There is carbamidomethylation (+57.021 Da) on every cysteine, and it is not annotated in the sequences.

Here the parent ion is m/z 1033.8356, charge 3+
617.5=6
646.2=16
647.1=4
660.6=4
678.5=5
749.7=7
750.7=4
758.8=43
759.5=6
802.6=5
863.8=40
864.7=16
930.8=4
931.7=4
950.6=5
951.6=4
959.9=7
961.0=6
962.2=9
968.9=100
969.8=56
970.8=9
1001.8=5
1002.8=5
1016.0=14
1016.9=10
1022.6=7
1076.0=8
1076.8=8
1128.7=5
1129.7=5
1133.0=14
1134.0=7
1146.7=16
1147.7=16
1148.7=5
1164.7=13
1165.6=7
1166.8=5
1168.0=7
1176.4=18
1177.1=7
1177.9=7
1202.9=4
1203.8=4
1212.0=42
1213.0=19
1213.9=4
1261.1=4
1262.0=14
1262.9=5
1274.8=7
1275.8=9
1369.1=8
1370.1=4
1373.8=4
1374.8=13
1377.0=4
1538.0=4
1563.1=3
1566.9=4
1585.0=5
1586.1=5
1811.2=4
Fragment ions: 758.8 (y13²⁺); 863.8 (y15²⁺); 968.9 (y17²⁺); 1076.0 (y19²⁺); 1176.4 (y21²⁺); 1212.0 (y22²⁺); 1369.1 (y25²⁺); 962.2 (y26³⁺); 678.5 (b6); 950.6 (b9); 1164.7 (b11); 1374.8 (b13); 1585.0 (b15); 1016.0 (y18-H2O²⁺); 1146.7 (b11-H2O); 1147.7 (b11-NH3); 1566.9 (b15-H2O); 646.2 (y11²⁺ or y17³⁺); 1133.0 (y20²⁺ or b21-H2O²⁺); 951.6 (b9 isotope); 1148.7 (b11-NH3 isotope); 1165.6 (b11 isotope); 1586.1 (b15 isotope)
Candidate peptides:
- SEFSQVASNTIPLPLPQPNTCKDNGPCK (confidence 0.90)
PTMs: only the fixed ones | Chemical formula: C132H211N37O45S2 | Intensity explained: 57% | Bond coverage: 8 of 27 | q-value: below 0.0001 | Protein: Fibulin-2 (FBLN2, P98095) | Protein's organism: Homo sapiens | Stretches of unproven order: S1-E2, S4-V6, S8-N9, T10-I11, P12-L13, P14-L15, P16-K28

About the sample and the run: The sample material stems from Homo sapiens. Cleavage enzyme: trypsin. The technique used to fragment the peptides was CID. Fragment masses are of low resolution, good to about 0.5 m/z.